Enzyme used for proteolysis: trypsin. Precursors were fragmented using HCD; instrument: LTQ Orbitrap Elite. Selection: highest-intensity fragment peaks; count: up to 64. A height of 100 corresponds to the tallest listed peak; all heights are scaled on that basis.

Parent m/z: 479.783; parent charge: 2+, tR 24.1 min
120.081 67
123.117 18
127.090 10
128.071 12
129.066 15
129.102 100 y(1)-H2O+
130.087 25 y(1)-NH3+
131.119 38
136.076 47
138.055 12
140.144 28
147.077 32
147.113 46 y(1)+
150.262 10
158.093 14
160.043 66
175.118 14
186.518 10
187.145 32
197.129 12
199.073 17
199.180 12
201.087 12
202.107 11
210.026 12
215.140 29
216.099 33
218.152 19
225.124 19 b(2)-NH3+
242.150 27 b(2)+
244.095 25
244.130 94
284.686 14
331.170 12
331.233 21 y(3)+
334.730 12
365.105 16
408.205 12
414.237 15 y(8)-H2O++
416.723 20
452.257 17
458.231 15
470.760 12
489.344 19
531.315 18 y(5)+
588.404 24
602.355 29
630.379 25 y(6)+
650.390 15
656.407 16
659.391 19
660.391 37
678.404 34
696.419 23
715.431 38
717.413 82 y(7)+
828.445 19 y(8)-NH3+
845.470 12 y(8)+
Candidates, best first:
1. LQSVAEAIK, probability 0.99
Mods: none
Elemental formula: C42H75N11O14
Monoisotopic mass: 957.5495 Da
Share of listed intensity explained: 27%
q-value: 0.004